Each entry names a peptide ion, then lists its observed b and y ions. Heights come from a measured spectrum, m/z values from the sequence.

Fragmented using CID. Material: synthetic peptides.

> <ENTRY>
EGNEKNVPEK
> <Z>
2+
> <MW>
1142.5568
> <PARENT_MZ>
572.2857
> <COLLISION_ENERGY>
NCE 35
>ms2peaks
1) 276.155,"10" y2
2) 373.208,"100" y3
3) 386.185,"5" b7++
4) 430.157,"11" b4
5) 472.277,"6" y4
6) 479.254,"16" y8++
7) 499.233,"2" b9++
8) 507.764,"38" y9++
9) 586.320,"10" y5
10) 714.414,"27" y6
11) 771.363,"44" b7
12) 843.457,"3" y7
13) 868.416,"10" b8
14) 997.458,"18" b9

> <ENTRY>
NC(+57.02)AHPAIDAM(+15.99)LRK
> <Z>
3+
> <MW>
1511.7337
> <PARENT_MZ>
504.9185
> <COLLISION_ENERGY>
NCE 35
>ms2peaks
1) 147.113,"1" y1
2) 152.111,"1" y2++
3) 208.653,"1" y3++
4) 242.092,"2" b4++
5) 275.081,"19" b2
6) 282.170,"2" y4++
7) 290.618,"2" b5++
8) 303.214,"11" y2
9) 317.689,"35" y5++
10) 326.137,"3" b6++
11) 346.118,"8" b3
12) 375.202,"5" y6++
13) 382.679,"6" b7++
14) 416.298,"7" y3
15) 431.744,"10" y7++
16) 440.193,"51" b8++
17) 467.263,"33" y8++
18) 475.711,"8" b9++
19) 483.177,"100" b4
20) 515.789,"34" y9++
21) 549.229,"3" b10++
22) 563.333,"4" y4
23) 580.230,"2" b5
24) 584.319,"30" y10++
25) 605.771,"7" b11++
26) 619.837,"75" y11++
27) 634.370,"20" y5
28) 651.267,"8" b6
29) 683.821,"9" b12++
30) 699.853,"14" y12++
31) 749.397,"7" y6
32) 764.351,"3" b7
33) 862.482,"9" y7
34) 879.378,"10" b8
35) 933.519,"1" y8
36) 950.415,"1" b9
37) 1030.571,"6" y9
38) 1097.450,"1" b10
39) 1238.667,"1" y11

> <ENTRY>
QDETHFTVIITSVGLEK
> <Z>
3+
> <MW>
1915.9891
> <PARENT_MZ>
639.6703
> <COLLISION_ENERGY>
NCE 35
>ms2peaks
1) 244.093,"5" b2
2) 276.155,"3" y2
3) 306.125,"1" b5++
4) 367.208,"4" y7++
5) 373.135,"1" b3
6) 379.659,"3" b6++
7) 389.239,"11" y3
8) 423.750,"11" y8++
9) 430.183,"4" b7++
10) 446.261,"23" y4
11) 474.183,"1" b4
12) 479.717,"15" b8++
13) 480.292,"18" y9++
14) 529.826,"4" y10++
15) 536.259,"50" b9++
16) 545.329,"30" y5
17) 580.350,"5" y11++
18) 592.801,"43" b10++
19) 611.242,"36" b5
20) 632.361,"39" y6
21) 643.325,"1" b11++
22) 653.884,"1" y12++
23) 686.841,"12" b12++
24) 722.414,"3" y13++
25) 733.409,"100" y7
26) 758.310,"6" b6
27) 764.886,"13" b14++
28) 772.938,"11" y14++
29) 821.428,"20" b15++
30) 837.459,"10" y15++
31) 846.493,"59" y8
32) 859.358,"7" b7
33) 885.949,"11" b16++
34) 894.973,"2" y16++
35) 958.427,"19" b8
36) 959.577,"27" y9
37) 1058.646,"5" y10
38) 1071.510,"23" b9
39) 1159.693,"1" y11
40) 1184.595,"3" b10
41) 1285.642,"1" b11
42) 1528.764,"1" b14
43) 1544.868,"1" y14

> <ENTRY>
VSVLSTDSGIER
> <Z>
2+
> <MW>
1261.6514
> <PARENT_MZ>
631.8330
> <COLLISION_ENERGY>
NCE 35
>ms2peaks
1) 187.108,"2" b2
2) 286.176,"13" b3
3) 304.162,"6" y2
4) 389.190,"1" y7++
5) 399.260,"22" b4
6) 417.246,"4" y3
7) 432.707,"1" y8++
8) 474.267,"11" y4
9) 486.292,"5" b5
10) 489.249,"3" y9++
11) 538.783,"23" y10++
12) 561.299,"15" y5
13) 582.299,"5" y11++
14) 587.340,"3" b6
15) 676.326,"22" y6
16) 702.367,"7" b7
17) 777.374,"40" y7
18) 789.399,"3" b8
19) 846.420,"6" b9
20) 864.406,"100" y8
21) 959.504,"5" b10
22) 977.490,"41" y9
23) 1076.558,"7" y10
24) 1088.547,"3" b11
25) 1163.590,"1" y11

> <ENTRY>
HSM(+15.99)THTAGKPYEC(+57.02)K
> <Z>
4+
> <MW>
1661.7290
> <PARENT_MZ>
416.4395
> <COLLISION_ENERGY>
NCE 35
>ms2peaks
1) 147.113,"1" y1
2) 154.075,"1" y2++
3) 204.085,"1" b5+++
4) 225.098,"8" b2
5) 237.767,"2" b6+++
6) 300.128,"1" y4++
7) 305.624,"29" b5++
8) 307.143,"30" y2
9) 318.157,"3" y8+++
10) 323.152,"4" b9+++
11) 348.655,"85" y5++
12) 351.839,"8" y9+++
13) 355.503,"4" b10+++
14) 356.148,"18" b6++
15) 372.134,"7" b3
16) 391.666,"100" b7++
17) 409.857,"9" b11+++
18) 412.702,"1" y6++
19) 420.177,"7" b8++
20) 436.186,"9" y3
21) 441.213,"15" y7++
22) 452.872,"38" b12+++
23) 473.181,"10" b4
24) 476.731,"46" y8++
25) 480.220,"8" y12+++
26) 484.224,"36" b9++
27) 506.215,"71" b13+++
28) 509.231,"67" y13+++
29) 527.255,"96" y9++
30) 532.751,"1" b10++
31) 599.249,"21" y4
32) 610.240,"6" b5
33) 614.282,"1" b11++
34) 646.309,"8" y11++
35) 678.804,"2" b12++
36) 696.302,"30" y5
37) 711.288,"1" b6
38) 758.819,"1" b13++
39) 782.325,"3" b7
40) 824.397,"1" y6
41) 839.346,"2" b8
42) 881.419,"2" y7
43) 952.456,"1" y8
44) 967.441,"1" b9
45) 1053.503,"1" y9

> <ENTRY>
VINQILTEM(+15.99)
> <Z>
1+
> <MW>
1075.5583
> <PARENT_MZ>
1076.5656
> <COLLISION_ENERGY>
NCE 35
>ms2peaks
1) 327.203,"1" b3
2) 396.144,"2" y3
3) 455.261,"8" b4
4) 509.228,"14" y4
5) 568.345,"37" b5
6) 622.312,"9" y5
7) 681.429,"53" b6
8) 750.370,"5" y6
9) 782.477,"29" b7
10) 864.413,"15" y7
11) 911.520,"100" b8
12) 977.497,"1" y8

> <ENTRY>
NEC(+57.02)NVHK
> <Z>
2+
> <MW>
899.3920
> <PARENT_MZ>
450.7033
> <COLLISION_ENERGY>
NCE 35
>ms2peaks
1) 147.113,"11" y1
2) 244.093,"24" b2
3) 249.145,"15" y4++
4) 284.172,"16" y2
5) 329.160,"11" y5++
6) 377.650,"2" b6++
7) 383.240,"5" y3
8) 393.682,"24" y6++
9) 404.123,"9" b3
10) 497.283,"15" y4
11) 518.166,"3" b4
12) 617.235,"16" b5
13) 657.314,"100" y5
14) 754.294,"40" b6
15) 786.356,"6" y6

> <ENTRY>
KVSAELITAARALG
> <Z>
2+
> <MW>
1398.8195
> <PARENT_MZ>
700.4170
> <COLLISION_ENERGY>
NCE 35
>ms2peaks
1) 228.171,"3" b2
2) 260.160,"1" y3
3) 315.203,"1" b3
4) 330.195,"1" y7++
5) 371.229,"1" b7++
6) 386.240,"3" b4
7) 416.262,"10" y4
8) 421.753,"1" b8++
9) 443.279,"1" y9++
10) 457.271,"1" b9++
11) 487.299,"20" y5
12) 492.790,"2" b10++
13) 515.282,"10" b5
14) 543.319,"1" y11++
15) 558.336,"22" y6
16) 570.840,"23" b11++
17) 586.835,"5" y12++
18) 606.359,"45" b12++
19) 628.366,"22" b6
20) 636.370,"5" y13++
21) 659.383,"61" y7
22) 662.901,"100" b13++
23) 741.451,"25" b7
24) 772.468,"45" y8
25) 842.498,"10" b8
26) 885.552,"34" y9
27) 913.535,"11" b9
28) 984.572,"8" b10
29) 1014.594,"17" y10
30) 1085.631,"10" y11
31) 1140.674,"2" b11
32) 1172.663,"48" y12
33) 1211.711,"2" b12
34) 1271.732,"19" y13

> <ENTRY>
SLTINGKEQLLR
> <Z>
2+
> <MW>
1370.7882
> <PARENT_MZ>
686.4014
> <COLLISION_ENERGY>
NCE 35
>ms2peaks
1) 201.123,"2" b2
2) 288.203,"5" y2
3) 302.171,"13" b3
4) 393.745,"2" y6++
5) 401.287,"7" y3
6) 415.255,"1" b4
7) 422.232,"3" b8++
8) 422.256,"3" y7++
9) 479.277,"25" y8++
10) 486.261,"1" b9++
11) 529.298,"25" b5
12) 529.346,"25" y4
13) 535.819,"28" y9++
14) 542.803,"1" b10++
15) 586.320,"100" b6
16) 586.343,"100" y10++
17) 599.346,"1" b11++
18) 642.885,"7" y11++
19) 658.388,"48" y5
20) 714.414,"2" b7
21) 786.483,"14" y6
22) 843.457,"71" b8
23) 843.505,"71" y7
24) 957.548,"93" y8
25) 971.516,"3" b9
26) 1070.632,"20" y9
27) 1084.600,"3" b10
28) 1171.679,"14" y10
29) 1197.684,"6" b11

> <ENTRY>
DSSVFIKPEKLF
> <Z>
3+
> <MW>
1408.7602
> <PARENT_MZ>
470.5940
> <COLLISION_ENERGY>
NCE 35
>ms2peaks
1) 166.086,"6" y1
2) 203.066,"14" b2
3) 204.136,"1" y3++
4) 279.170,"2" y2
5) 290.098,"2" b3
6) 317.184,"7" y5++
7) 381.231,"14" y6++
8) 389.167,"9" b4
9) 389.211,"9" b7++
10) 407.265,"2" y3
11) 437.737,"25" b8++
12) 437.773,"25" y7++
13) 502.258,"1" b9++
14) 511.308,"94" y8++
15) 536.235,"4" b5
16) 536.308,"4" y4
17) 560.842,"56" y9++
18) 566.306,"3" b10++
19) 604.358,"100" y10++
20) 622.848,"9" b11++
21) 633.361,"14" y5
22) 647.874,"7" y11++
23) 649.319,"4" b6
24) 761.456,"1" y6
25) 777.414,"1" b7
26) 874.467,"1" b8
27) 874.540,"1" y7
28) 1003.509,"1" b9
29) 1021.608,"1" y8

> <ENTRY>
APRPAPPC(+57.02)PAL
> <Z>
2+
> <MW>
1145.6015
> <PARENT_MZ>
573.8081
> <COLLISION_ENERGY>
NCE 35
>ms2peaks
1) 169.097,"5" b2
2) 203.139,"11" y2
3) 247.148,"1" b5++
4) 295.674,"1" b6++
5) 300.192,"56" y3
6) 325.198,"13" b3
7) 344.200,"1" b7++
8) 422.251,"6" b4
9) 424.216,"18" b8++
10) 460.222,"5" y4
11) 472.742,"32" b9++
12) 489.763,"2" y9++
13) 493.288,"45" b5
14) 508.261,"100" b10++
15) 538.289,"3" y10++
16) 557.275,"6" y5
17) 590.341,"3" b6
18) 654.328,"39" y6
19) 687.394,"2" b7
20) 725.365,"1" y7
21) 822.418,"16" y8
22) 847.424,"93" b8
23) 944.477,"8" b9
24) 978.519,"2" y9
25) 1015.514,"2" b10